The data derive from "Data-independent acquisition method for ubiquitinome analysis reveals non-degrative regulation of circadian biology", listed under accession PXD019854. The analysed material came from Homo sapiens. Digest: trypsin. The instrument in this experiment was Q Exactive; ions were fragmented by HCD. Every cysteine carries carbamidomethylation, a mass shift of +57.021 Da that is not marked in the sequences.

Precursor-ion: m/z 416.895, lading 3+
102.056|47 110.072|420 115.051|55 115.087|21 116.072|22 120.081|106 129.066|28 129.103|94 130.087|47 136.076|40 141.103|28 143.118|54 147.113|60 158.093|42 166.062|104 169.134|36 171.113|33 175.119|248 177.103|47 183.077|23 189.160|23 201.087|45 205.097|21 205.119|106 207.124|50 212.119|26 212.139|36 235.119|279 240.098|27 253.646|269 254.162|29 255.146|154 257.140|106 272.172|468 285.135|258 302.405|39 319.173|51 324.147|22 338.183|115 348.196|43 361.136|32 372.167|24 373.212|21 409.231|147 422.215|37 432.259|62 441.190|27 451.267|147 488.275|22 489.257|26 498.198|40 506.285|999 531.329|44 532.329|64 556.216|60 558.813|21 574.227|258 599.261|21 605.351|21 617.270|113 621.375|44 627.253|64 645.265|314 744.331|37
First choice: QQK[GG]EGLLYR
Probability correct: 0.90
PTMs: a diglycine remnant of ubiquitin on K3
Molecular formula: C54H89N17O17
Calculated mass: 1247.6622 Da
Share of listed intensity explained: 11%
Bond coverage: 4 of 8
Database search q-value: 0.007
Source protein: DnaJ homolog subfamily B member 12 (DNAJB12, Q9NXW2)
Position in protein: 334-342
Protein's organism: Homo sapiens
Neutral mass: 1247.663 Da
Peaks accounted for:
175.119  y1+
451.267  y3+
338.183  y2+
102.056  imm. E
621.375  y5+
158.093  y1-NH3+
136.076  imm. Y
240.098  b2-NH3+
488.275  y7-NH3++
Probable co-eluting peptide: HFSSDAVPHPR, 3+, precursor 417.21. Ions: y2+ 272.172, b2+ 285.135, b3+ 372.167, y3+ 409.231, y4+ 506.285, b5+ 574.227, y5+ 605.351, b6+ 645.265, b7+ 744.331